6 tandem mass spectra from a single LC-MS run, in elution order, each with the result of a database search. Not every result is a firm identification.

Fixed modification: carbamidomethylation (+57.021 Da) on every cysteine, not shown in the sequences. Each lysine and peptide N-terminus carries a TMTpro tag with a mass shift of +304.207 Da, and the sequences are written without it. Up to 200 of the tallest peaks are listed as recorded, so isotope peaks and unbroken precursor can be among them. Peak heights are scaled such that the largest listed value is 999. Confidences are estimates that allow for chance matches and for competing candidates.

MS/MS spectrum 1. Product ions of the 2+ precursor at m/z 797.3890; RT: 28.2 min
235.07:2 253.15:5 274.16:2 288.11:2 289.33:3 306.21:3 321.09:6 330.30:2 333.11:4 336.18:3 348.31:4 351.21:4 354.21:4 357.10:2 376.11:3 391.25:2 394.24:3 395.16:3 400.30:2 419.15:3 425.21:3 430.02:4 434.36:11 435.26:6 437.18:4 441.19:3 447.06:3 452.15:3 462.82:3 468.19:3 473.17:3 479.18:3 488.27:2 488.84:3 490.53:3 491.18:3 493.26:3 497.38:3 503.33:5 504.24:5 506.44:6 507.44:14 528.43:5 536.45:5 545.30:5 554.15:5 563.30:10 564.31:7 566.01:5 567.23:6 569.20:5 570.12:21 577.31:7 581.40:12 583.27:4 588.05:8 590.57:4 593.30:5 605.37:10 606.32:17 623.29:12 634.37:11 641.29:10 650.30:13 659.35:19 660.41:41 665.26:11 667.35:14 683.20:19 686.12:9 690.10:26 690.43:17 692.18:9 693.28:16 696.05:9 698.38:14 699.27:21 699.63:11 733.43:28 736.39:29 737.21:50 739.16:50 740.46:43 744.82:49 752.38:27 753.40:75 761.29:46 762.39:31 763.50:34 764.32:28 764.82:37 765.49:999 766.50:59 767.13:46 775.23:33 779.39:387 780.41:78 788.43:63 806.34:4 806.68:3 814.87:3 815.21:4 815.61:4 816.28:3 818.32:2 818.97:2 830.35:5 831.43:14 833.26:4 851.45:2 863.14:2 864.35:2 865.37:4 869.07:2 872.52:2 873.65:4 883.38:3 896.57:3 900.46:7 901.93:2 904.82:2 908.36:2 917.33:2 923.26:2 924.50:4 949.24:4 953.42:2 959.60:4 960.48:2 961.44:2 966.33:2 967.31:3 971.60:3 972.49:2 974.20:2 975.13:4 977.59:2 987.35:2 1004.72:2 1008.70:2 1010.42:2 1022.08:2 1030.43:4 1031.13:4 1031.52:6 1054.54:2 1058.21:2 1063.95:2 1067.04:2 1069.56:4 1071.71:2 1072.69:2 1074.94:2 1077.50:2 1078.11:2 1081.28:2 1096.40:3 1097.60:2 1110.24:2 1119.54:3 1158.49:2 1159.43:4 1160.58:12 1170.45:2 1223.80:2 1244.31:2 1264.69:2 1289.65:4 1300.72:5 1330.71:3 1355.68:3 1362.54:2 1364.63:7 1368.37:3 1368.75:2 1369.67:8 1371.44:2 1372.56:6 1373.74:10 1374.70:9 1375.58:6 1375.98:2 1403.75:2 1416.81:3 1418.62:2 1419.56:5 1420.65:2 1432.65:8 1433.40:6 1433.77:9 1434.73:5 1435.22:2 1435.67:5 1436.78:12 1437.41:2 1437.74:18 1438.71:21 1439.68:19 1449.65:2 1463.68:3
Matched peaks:
- b4, 763.50
What it could be: {"EEAEHAM[Oxidation]QTAR as its M+1 isotope": 0.40, "none of these": 0.60}
Precursor neutral mass: 1592.763 Da (M+1 peak)

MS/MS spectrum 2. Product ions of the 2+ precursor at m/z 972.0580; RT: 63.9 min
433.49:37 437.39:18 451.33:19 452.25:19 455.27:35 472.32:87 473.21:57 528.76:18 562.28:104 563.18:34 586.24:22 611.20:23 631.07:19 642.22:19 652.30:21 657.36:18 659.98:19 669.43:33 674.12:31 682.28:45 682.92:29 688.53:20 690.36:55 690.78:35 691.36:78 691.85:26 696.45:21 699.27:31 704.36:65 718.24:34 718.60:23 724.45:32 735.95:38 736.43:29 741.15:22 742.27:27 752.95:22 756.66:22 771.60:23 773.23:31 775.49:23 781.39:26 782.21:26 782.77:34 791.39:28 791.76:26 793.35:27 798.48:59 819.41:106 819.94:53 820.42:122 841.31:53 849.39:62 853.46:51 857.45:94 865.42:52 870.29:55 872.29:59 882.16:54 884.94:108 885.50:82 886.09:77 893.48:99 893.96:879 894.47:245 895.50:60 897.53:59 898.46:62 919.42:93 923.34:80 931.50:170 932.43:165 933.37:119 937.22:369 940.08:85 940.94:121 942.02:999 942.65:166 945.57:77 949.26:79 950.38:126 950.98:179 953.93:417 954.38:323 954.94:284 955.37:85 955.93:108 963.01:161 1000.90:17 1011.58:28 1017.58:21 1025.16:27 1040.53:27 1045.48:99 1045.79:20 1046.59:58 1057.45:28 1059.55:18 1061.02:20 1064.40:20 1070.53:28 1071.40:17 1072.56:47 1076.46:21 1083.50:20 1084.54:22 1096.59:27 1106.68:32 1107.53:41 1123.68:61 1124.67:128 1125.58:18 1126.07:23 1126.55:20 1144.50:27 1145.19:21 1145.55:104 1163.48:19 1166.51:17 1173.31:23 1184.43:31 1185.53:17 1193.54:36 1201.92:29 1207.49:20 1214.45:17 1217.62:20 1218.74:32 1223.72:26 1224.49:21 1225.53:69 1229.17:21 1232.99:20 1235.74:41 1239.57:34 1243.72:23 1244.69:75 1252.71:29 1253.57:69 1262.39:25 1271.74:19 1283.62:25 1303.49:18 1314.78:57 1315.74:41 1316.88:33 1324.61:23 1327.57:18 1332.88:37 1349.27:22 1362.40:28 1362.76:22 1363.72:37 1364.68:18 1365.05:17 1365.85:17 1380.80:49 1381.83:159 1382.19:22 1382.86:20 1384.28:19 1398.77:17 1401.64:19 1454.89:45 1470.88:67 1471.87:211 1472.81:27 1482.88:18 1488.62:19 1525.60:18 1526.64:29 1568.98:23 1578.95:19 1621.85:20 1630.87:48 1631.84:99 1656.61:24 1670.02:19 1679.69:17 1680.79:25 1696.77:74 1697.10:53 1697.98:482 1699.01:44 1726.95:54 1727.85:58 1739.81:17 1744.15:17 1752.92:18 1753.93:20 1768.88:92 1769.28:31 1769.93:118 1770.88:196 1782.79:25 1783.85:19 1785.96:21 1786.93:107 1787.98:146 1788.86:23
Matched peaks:
- y4, 472.32
- y6 +AR, 699.27
- y7 +V, 798.48
- y8 +V, 897.53
- y10 +LI, 1123.68
- y11 +E, 1252.71
- y12 +Q, 1380.80
- b3 +GAE, 562.28
- b4 +Q, 690.36
- b5 +E, 819.41
- b7 +LI, 1045.48
- b8 +V, 1144.50
- b9 +V, 1243.72
- b10 +A, 1314.78
- b11 +R, 1470.88
- b13 +PE, 1697.10
- y4-NH3, 455.27
- y10-NH3, 1106.68
- y11-NH3, 1235.74
- y12-H2O, 1362.76
- b3 isotope, 563.18
- b10 isotope, 1315.74
What it could be: {"GAEQELIVVARPEAR as its M+1 isotope": 0.80, "GAEQ[Deamidated]ELIVVARPEAR": 0.10}
Either deamidation, or the instrument picked a heavier isotope.
Precursor neutral mass: 1942.101 Da (M+1 peak)

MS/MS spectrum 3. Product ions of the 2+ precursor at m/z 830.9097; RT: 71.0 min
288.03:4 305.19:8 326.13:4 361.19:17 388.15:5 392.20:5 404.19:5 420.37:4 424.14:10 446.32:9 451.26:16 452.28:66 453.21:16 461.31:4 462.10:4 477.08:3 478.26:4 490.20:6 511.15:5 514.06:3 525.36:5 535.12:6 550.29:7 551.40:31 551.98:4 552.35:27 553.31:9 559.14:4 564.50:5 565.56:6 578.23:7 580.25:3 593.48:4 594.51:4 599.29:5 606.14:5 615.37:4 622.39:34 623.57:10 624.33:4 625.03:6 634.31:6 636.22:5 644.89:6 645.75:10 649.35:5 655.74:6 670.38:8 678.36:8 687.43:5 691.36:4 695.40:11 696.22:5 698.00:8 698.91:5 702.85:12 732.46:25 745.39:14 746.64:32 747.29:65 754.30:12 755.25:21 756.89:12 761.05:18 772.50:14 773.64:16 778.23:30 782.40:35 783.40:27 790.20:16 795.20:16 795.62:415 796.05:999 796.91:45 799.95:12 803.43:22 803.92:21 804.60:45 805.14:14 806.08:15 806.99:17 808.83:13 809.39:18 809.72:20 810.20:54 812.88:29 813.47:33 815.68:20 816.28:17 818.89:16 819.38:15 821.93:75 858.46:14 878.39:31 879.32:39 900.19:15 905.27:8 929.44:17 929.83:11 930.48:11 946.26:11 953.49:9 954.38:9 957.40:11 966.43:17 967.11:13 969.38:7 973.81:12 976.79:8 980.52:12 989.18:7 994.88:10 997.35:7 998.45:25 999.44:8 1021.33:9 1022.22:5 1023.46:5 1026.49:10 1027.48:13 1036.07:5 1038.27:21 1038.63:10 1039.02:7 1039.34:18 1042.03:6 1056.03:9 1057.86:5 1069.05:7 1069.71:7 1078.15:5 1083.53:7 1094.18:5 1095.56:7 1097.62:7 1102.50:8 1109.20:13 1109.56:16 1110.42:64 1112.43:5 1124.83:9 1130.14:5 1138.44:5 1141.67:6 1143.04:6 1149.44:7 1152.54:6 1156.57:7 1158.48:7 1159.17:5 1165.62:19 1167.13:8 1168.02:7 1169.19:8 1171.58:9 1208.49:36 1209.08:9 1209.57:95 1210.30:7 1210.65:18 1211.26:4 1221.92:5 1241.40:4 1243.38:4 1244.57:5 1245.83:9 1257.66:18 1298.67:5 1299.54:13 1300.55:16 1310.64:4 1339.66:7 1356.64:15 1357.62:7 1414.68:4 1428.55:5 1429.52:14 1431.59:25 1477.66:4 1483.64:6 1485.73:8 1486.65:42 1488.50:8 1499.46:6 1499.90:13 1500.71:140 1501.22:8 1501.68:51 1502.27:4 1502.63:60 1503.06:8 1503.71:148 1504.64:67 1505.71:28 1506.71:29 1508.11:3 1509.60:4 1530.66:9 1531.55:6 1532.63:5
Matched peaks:
- y8, 878.39
- y11 +VAC, 1208.49
- b1 +F, 452.28
- b2 +V, 551.40
- b3 +A, 622.39
- b4 +C, 782.40
- b5 +P, 879.32
- a6, 998.45
- b1 isotope, 453.21
- b3 isotope, 623.57
What it could be: {"FVACPFGSEGER as its M+1 isotope": 0.80, "none of these": 0.20}
Precursor neutral mass: 1659.805 Da (M+1 peak)

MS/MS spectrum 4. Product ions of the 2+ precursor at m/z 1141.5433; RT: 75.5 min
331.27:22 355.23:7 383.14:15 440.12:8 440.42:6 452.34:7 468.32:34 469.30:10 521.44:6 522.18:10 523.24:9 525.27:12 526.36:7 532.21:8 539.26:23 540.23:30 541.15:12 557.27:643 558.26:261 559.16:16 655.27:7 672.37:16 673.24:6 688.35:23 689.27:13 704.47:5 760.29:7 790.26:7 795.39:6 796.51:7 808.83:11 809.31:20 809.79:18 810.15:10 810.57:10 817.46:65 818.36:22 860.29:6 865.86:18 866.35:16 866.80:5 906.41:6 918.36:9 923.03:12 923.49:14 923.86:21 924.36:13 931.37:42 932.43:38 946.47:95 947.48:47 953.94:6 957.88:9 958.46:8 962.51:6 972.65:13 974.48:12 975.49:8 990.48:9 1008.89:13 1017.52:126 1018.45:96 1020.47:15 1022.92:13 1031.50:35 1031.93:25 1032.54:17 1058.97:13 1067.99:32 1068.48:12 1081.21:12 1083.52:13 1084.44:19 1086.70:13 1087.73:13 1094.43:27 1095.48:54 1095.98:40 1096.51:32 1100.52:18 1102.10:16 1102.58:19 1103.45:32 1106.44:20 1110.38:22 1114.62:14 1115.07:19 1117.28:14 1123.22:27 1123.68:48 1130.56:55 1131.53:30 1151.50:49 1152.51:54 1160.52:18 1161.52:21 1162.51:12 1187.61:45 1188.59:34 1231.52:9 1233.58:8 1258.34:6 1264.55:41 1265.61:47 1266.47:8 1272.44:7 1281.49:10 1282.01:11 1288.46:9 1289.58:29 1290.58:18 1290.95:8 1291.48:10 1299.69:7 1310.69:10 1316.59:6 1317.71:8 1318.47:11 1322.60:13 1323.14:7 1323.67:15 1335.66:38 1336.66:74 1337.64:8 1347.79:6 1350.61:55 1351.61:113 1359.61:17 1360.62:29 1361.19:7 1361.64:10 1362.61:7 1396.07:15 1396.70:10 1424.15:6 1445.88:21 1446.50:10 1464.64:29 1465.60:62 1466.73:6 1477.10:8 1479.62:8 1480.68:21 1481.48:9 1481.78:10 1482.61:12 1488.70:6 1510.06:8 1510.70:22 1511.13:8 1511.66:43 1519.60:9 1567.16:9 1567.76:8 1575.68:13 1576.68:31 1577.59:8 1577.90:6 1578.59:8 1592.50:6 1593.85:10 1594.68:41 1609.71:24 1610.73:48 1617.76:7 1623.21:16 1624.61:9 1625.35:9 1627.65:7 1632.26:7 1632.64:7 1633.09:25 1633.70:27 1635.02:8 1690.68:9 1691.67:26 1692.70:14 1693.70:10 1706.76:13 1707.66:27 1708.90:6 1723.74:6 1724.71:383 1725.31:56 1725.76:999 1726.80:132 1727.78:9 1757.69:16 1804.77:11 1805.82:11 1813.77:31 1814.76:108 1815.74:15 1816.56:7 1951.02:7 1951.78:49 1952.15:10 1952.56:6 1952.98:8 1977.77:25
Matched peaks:
- y3 +GVR, 331.27
- y5 +PE, 557.27
- y8 +CVD, 931.37
- y9 +Y, 1094.43
- y10 +G, 1151.50
- y11 +L, 1264.55
- y12 +A, 1335.66
- y13 +E, 1464.64
- y16 +GYE, 1813.77
- b1 +Y, 468.32
- b3 +GY, 688.35
- b4 +E, 817.46
- b5 +E, 946.47
- b6 +A, 1017.52
- b7 +L, 1130.56
- b8 +G, 1187.61
- b9 +Y, 1350.61
- b10 +C, 1510.70
- b11 +V, 1609.71
- b12 +D, 1724.71
- y5-H2O, 539.26
- y5-NH3, 540.23
- y14-NH3, 1576.68
- b1 isotope, 469.30
- y5-NH3 isotope, 541.15
- y5 isotope, 558.26
- b3 isotope, 689.27
- b4 isotope, 818.36
- b5 isotope, 947.48
- b6 isotope, 1018.45
- b7 isotope, 1131.53
- b8 isotope, 1188.59
- y14-NH3 isotope, 1577.59
What it could be: {"YGYEEALGYCVDPEGVR as its M+1 isotope": 0.99}
Theoretical neutral mass: 2280.0693 Da | Backbone bonds with an ion: 12 of 16 | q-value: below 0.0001 | Precursor neutral mass: 2281.072 Da (M+1 peak)

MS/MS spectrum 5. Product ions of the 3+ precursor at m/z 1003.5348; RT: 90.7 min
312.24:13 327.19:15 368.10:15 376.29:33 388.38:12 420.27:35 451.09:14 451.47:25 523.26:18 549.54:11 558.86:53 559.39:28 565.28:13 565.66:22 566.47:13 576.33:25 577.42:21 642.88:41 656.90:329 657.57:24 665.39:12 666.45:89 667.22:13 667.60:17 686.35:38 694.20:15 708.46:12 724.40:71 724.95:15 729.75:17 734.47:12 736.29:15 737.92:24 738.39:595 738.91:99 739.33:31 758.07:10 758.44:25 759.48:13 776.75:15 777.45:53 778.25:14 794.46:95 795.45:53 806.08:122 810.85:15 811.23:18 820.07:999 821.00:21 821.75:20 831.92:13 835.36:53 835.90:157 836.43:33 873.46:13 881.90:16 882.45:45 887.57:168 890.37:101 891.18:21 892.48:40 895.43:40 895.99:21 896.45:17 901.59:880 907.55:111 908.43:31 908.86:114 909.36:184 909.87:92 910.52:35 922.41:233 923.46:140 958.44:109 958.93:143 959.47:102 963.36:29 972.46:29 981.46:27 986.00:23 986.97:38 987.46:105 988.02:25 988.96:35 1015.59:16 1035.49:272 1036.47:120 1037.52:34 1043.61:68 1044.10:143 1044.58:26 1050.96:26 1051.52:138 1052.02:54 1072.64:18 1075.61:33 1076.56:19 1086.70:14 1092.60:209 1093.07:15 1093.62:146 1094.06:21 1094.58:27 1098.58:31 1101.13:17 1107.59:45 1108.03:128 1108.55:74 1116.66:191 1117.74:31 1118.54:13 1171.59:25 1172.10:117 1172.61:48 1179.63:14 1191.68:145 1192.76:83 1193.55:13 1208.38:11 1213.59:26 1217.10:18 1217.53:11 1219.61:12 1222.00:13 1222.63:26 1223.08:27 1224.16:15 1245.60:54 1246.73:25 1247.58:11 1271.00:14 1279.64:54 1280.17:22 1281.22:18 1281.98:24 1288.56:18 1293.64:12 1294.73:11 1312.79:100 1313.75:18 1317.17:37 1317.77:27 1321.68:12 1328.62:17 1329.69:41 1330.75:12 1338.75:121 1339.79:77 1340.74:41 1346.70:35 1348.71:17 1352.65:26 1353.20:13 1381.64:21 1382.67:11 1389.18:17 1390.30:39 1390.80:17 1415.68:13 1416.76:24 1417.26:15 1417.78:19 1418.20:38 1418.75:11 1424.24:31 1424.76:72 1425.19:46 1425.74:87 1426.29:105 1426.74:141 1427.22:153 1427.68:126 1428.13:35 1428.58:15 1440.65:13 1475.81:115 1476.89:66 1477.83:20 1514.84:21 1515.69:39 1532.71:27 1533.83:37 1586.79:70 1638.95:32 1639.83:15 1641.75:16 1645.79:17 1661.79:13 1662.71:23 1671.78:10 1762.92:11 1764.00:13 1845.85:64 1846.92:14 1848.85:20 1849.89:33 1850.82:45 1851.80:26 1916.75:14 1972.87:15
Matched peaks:
- y1 +K, 451.47
- y3 +TN, 666.45
- y4 +Q, 794.46
- y5 +L, 907.55
- y10^2+, 738.91
- y12^2+ +TW, 882.45
- y15^2+ +LPL, 1044.10
- y20^2+, 1317.17
- b1 +A, 376.29
- b3 +AE, 576.33
- b6 +CAD, 922.41
- b7 +L, 1035.49
- b9 +PL, 1245.60
- b10 +T, 1346.70
- b11 +W, 1532.71
- b12^2+ +H, 835.90
- b13^2+ +F, 909.36
- b14^2+ +V, 958.93
- b15^2+ +G, 986.97
- b16^2+ +Q[Deamidated], 1051.52
- b17^2+ +L, 1108.03
- b18^2+ +Q, 1172.10
- b19^2+ +T, 1222.63
- b20^2+ +N, 1279.64
- y4-NH3, 777.45
- y5-NH3, 890.37
- y7-H2O, 1075.61
- y16-H2O^2+, 1092.60
- y4 isotope, 795.45
- y5-NH3 isotope, 891.18
- y5 isotope, 908.43
- b6 isotope, 923.46
- y7-H2O isotope, 1076.56
- b9 isotope, 1246.73
What it could be: {"AAECADLPLTWHFVGQ[Deamidated]LQTNK": 0.90, "AAECADLPLTWHFVGQLQ[Deamidated]TNK": 0.05}
The fragments leave the site open.
Theoretical neutral mass: 3007.5723 Da | Backbone bonds with an ion: 16 of 20 | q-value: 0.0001 | Precursor neutral mass: 3007.583 Da

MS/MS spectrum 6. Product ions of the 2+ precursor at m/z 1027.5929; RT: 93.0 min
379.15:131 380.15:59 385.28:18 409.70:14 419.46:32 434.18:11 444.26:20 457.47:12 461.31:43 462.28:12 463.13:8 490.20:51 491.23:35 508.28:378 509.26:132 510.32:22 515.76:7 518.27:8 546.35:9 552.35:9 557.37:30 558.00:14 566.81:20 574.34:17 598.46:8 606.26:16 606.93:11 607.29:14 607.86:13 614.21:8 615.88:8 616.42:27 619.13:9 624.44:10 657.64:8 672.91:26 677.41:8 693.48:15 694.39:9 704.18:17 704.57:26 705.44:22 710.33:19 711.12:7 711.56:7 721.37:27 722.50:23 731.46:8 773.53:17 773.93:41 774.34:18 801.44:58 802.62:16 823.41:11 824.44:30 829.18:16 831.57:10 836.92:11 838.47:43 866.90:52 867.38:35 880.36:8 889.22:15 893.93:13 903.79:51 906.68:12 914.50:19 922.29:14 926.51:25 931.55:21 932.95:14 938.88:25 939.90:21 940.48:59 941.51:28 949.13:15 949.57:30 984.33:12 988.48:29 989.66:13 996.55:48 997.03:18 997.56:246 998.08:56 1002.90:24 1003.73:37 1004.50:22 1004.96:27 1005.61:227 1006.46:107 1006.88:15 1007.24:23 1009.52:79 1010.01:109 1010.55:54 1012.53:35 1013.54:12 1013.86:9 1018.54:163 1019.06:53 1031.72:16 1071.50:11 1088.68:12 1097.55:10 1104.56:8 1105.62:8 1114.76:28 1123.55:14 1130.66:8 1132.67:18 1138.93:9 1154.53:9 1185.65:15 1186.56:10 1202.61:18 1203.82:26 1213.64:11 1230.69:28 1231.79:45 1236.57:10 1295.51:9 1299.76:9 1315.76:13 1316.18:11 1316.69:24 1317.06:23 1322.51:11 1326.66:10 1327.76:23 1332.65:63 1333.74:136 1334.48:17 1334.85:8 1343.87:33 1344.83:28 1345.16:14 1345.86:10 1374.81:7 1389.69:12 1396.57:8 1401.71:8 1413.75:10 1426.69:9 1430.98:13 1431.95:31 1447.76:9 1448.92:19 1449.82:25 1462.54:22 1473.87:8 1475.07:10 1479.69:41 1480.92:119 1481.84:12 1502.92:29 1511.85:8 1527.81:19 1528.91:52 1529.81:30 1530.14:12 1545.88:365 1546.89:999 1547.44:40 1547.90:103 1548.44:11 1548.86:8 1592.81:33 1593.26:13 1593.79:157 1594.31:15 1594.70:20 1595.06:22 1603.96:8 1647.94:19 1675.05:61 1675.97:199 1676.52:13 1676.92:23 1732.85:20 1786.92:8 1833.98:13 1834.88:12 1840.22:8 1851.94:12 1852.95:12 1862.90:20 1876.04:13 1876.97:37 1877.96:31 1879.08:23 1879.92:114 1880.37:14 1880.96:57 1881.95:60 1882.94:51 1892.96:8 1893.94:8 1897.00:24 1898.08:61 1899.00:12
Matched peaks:
- y3 +GFR, 379.15
- y4 +E, 508.28
- y12, 1332.65
- y13 +F, 1479.69
- y14 +I, 1592.81
- b1 +R, 461.31
- b3 +IF, 721.37
- b5 +PI, 931.55
- b8 +VTV, 1230.69
- b9 +I, 1343.87
- b11 +SD, 1545.88
- b12 +E, 1675.05
- y4-H2O, 490.20
- b2-NH3, 557.37
- b4-NH3, 801.44
- b6-H2O, 1012.53
- b11-NH3, 1528.91
- b1 isotope, 462.28
- y4 isotope, 509.26
- b4-NH3 isotope, 802.62
- b6-H2O isotope, 1013.54
- b9 isotope, 1344.83
- b11-NH3 isotope, 1529.81
What it could be: {"RIFPIVTVISDEGFR as its M+1 isotope": 0.99}
Theoretical neutral mass: 2052.1693 Da | Backbone bonds with an ion: 8 of 14 | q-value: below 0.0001 | Precursor neutral mass: 2053.171 Da (M+1 peak)

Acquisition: Origin (species): Streptomyces formicae. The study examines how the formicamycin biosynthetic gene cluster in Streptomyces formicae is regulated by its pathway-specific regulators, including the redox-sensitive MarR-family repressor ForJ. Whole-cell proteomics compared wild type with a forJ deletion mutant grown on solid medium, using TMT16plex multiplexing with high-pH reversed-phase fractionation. The sample: material: whole-cell biomass; medium: SFM agar; time: 5 days growth. Digestion of the proteins employed trypsin. MS/MS on Orbitrap Eclipse, fragmentation by CID. Expect fragment mass errors of up to 0.5 m/z.